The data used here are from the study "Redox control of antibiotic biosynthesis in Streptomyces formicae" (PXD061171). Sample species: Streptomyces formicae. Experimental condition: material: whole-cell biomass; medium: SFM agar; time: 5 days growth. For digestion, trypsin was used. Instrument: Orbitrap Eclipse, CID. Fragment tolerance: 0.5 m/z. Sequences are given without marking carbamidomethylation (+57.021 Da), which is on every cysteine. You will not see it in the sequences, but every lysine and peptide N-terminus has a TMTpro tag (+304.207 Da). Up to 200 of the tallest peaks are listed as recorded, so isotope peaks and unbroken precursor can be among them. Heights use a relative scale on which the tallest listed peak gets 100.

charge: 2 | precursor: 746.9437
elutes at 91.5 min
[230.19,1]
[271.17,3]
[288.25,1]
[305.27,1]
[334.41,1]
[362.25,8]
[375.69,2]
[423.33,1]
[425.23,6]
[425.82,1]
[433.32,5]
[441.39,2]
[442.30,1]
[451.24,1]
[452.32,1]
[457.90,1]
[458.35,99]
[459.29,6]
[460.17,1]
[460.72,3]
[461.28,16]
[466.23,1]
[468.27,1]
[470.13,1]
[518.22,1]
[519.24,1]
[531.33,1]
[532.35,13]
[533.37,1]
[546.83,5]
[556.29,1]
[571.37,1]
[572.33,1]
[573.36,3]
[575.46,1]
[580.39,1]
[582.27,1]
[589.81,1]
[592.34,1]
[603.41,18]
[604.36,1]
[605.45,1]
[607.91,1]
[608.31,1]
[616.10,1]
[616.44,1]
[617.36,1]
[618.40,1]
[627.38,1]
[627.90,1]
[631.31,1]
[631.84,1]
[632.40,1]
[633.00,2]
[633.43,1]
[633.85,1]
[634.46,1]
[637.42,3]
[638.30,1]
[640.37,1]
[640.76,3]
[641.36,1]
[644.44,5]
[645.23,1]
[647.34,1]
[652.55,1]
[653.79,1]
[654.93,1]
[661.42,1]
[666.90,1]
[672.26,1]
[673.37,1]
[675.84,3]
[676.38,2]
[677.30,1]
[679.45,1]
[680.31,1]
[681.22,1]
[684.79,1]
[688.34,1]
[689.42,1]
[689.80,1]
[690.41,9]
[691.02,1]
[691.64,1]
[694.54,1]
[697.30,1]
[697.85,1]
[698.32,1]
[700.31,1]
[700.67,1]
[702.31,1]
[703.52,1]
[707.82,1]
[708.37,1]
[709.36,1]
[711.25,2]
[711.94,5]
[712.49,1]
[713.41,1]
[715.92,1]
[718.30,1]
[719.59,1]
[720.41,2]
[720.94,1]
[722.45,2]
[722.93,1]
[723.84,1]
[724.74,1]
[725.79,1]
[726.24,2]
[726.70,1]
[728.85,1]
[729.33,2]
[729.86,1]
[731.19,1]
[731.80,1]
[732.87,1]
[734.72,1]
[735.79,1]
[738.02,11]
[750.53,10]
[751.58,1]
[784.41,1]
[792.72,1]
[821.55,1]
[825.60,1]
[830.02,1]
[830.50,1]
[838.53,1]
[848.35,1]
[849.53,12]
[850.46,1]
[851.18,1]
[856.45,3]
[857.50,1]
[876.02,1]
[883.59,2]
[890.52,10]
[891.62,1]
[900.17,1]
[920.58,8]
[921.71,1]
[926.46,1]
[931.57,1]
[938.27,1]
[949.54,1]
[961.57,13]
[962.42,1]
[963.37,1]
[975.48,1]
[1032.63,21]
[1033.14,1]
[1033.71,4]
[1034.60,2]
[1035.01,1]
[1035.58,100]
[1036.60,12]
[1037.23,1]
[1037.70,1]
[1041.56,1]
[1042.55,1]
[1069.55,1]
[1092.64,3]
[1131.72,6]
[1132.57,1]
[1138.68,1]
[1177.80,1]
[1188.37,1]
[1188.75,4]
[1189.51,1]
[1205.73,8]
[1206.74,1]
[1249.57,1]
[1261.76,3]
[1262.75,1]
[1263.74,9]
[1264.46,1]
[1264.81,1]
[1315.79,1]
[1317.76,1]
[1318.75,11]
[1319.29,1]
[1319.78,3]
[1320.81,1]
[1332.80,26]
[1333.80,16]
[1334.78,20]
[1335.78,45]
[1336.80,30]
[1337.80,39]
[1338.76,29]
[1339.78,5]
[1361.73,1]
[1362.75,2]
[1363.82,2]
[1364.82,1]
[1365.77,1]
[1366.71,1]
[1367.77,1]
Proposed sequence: GVAAFVADGLIR, probability 99%
Modifications: only the fixed ones | Molecular formula: C62[13C]7H114N16[15N]2O18 | Theoretical neutral mass: 1491.8734 Da | Error: -0.4 ppm | Share of listed intensity explained: 50% | Source protein: Putative 4-hydroxy-4-methyl-2-oxoglutarate aldolase (KY5_8069c, A0A291QNE8) | Position in protein: 96-107 | Taxon: Streptomyces formicae | Residues the ladder does not order: none
Peak labels: 458.35 y4+, 573.36 y5+ +D, 644.44 y6+ +A, 890.52 y8+ +FV, 961.57 y9+ +A, 1032.63 y10+ +A, 1131.72 y11+ +V, 362.25 b1+ +G, 461.28 b2+ +V, 532.35 b3+ +A, 603.41 b4+ +A, 750.53 b5+ +F, 849.53 b6+ +V, 920.58 b7+ +A, 1035.58 b8+ +D, 1092.64 b9+ +G, 1205.73 b10+ +L, 1318.75 b11+ +I, 271.17 y2-NH3+, 441.39 y4-NH3+, 433.32 a2+, 738.02 precursor-H2O++, 442.30 y4-NH3+ M+1, 459.29 y4+ M+1, 533.37 b3+ M+1, 604.36 b4+ M+1, 751.58 b5+ M+1, 850.46 b6+ M+1, 891.62 y8+ M+1, 921.71 b7+ M+1, 962.42 y9+ M+1, 1036.60 b8+ M+1, 1132.57 y11+ M+1, 1206.74 b10+ M+1